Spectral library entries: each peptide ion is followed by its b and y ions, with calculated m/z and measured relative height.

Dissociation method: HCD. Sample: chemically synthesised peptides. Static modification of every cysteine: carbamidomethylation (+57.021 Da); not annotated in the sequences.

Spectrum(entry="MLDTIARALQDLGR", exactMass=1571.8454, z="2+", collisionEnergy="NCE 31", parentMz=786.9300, peak_list=[(175.119, 127, "y1"), (232.140, 31, "y2"), (245.132, 42, "b2"), (345.224, 999, "y3"), (360.159, 43, "b3"), (460.251, 46, "y4"), (461.206, 72, "b4"), (464.770, 27, "y8 2+"), (556.830, 23, "y10 2+"), (574.291, 18, "b5"), (588.310, 37, "y5"), (607.354, 931, "y11 2+"), (614.821, 37, "b11 2+"), (664.868, 73, "y12 2+"), (701.394, 54, "y6"), (721.410, 16, "y13 2+"), (772.431, 119, "y7"), (801.429, 51, "b7"), (872.466, 15, "b8"), (985.550, 53, "b9"), (1113.609, 72, "b10"), (1228.635, 809, "b11"), (1341.719, 28, "b12"), (1398.741, 77, "b13")])

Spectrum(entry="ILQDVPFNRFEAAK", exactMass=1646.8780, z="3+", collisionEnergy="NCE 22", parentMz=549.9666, peak_list=[(147.113, 7, "y1"), (218.150, 2, "y2"), (227.175, 190, "b2"), (289.187, 4, "y3"), (355.234, 37, "b3"), (470.261, 14, "b4"), (540.285, 105, "y9 2+"), (569.329, 13, "b5"), (589.819, 79, "y10 2+"), (647.333, 241, "y11 2+"), (711.362, 999, "y12 2+"), (767.904, 215, "y13 2+"), (1079.563, 11, "y9")])

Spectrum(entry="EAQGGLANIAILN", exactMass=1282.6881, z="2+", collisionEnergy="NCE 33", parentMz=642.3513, peak_list=[(133.061, 975, "y1"), (201.087, 37, "b2"), (246.145, 999, "y2"), (329.146, 62, "b3"), (359.229, 61, "y3"), (430.266, 36, "y4"), (443.188, 33, "b5"), (556.273, 117, "b6"), (627.310, 146, "b7"), (741.353, 418, "b8"), (854.437, 274, "b9"), (925.474, 550, "b10"), (1038.558, 156, "b11")])

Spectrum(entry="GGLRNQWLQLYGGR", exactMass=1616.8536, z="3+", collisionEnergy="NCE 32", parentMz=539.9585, peak_list=[(115.050, 12, "b2"), (175.119, 91, "y1"), (226.616, 46, "y4 2+"), (228.134, 14, "b3"), (232.140, 30, "y2"), (249.643, 8, "b5 2+"), (283.158, 14, "y5 2+"), (289.162, 312, "y3"), (313.672, 28, "b6 2+"), (347.188, 13, "y6 2+"), (406.712, 178, "b7 2+"), (452.225, 804, "y4"), (463.254, 112, "b8 2+"), (496.769, 9, "y8 2+"), (498.278, 71, "b5"), (527.283, 57, "b9 2+"), (565.309, 834, "y5"), (583.825, 24, "b10 2+"), (626.337, 403, "b6"), (693.368, 999, "y6"), (695.871, 24, "y11 2+"), (752.413, 21, "y12 2+"), (806.452, 265, "y7"), (812.416, 469, "b7"), (925.500, 195, "b8"), (992.531, 18, "y8"), (1053.559, 106, "b9"), (1166.643, 17, "b10")])

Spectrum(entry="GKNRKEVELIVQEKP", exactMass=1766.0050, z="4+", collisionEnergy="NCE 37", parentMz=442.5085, peak_list=[(116.071, 172, "y1"), (186.124, 112, "b2"), (244.166, 215, "y2"), (251.137, 29, "y4 2+"), (300.167, 30, "b3"), (300.671, 35, "y5 2+"), (373.208, 115, "y3"), (406.741, 184, "b7 2+"), (413.755, 75, "y7 2+"), (456.268, 75, "b4"), (471.262, 527, "b8 2+"), (478.277, 47, "y8 2+"), (501.267, 177, "y4"), (527.804, 999, "b9 2+"), (527.811, 999, "y9 2+"), (584.346, 230, "b10 2+"), (600.335, 178, "y5"), (713.405, 125, "b6"), (713.419, 125, "y6"), (812.474, 124, "b7"), (826.503, 57, "y7"), (941.516, 227, "b8"), (1054.600, 88, "b9"), (1054.614, 88, "y9")])

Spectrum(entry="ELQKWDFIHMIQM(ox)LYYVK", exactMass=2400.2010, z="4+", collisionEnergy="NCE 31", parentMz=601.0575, peak_list=[(147.113, 349, "y1"), (205.126, 9, "y3 2+"), (243.134, 43, "b2"), (246.181, 339, "y2"), (286.658, 38, "y4 2+"), (371.193, 22, "b3"), (409.245, 441, "y3"), (416.717, 16, "y6 2+"), (572.308, 999, "y4"), (572.946, 20, "b13 3+"), (572.954, 20, "y13 3+"), (599.306, 190, "b9 2+"), (664.826, 148, "b10 2+"), (671.338, 18, "y10 2+"), (685.392, 396, "y5"), (721.368, 353, "b11 2+"), (785.398, 252, "b12 2+"), (800.394, 38, "b6"), (832.427, 117, "y6"), (858.915, 112, "b13 2+"), (858.928, 112, "y13 2+"), (915.458, 43, "b14 2+"), (947.462, 17, "b7"), (960.486, 22, "y7"), (1060.546, 39, "b8"), (1073.570, 21, "y8")])

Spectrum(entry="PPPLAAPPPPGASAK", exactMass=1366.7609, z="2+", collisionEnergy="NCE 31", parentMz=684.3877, peak_list=[(147.113, 95, "y1"), (195.113, 157, "b2"), (218.150, 57, "y2"), (305.182, 56, "y3"), (362.703, 12, "y8 2+"), (376.219, 14, "y4"), (405.250, 74, "b4"), (411.229, 52, "y9 2+"), (476.287, 75, "b5"), (530.293, 54, "y6"), (538.809, 21, "y12 2+"), (547.324, 180, "b6"), (587.335, 313, "y13 2+"), (627.346, 126, "y7"), (635.861, 999, "y14 2+"), (644.377, 53, "b7"), (724.399, 209, "y8"), (821.452, 551, "y9"), (892.489, 102, "y10"), (963.526, 67, "y11"), (1063.594, 20, "b12"), (1076.610, 42, "y12"), (1173.663, 194, "y13")])

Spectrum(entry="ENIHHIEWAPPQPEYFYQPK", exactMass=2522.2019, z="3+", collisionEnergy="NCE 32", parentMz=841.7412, peak_list=[(147.113, 52, "y1"), (244.093, 53, "b2"), (244.166, 400, "y2"), (372.224, 43, "y3"), (437.214, 15, "b7 2+"), (494.236, 118, "b4"), (530.254, 70, "b8 2+"), (535.287, 61, "y4"), (536.261, 85, "y8 2+"), (565.773, 129, "b9 2+"), (614.299, 135, "b10 2+"), (631.295, 240, "b5"), (648.817, 68, "y10 2+"), (682.356, 77, "y5"), (697.343, 999, "y11 2+"), (744.379, 174, "b6"), (775.381, 17, "b13 2+"), (845.419, 151, "y6"), (873.421, 270, "b7"), (974.462, 50, "y7"), (1015.494, 25, "y16 2+"), (1059.501, 177, "b8"), (1071.515, 557, "y8"), (1130.538, 537, "b9"), (1199.573, 17, "y9"), (1296.626, 158, "y10"), (1393.679, 70, "y11")])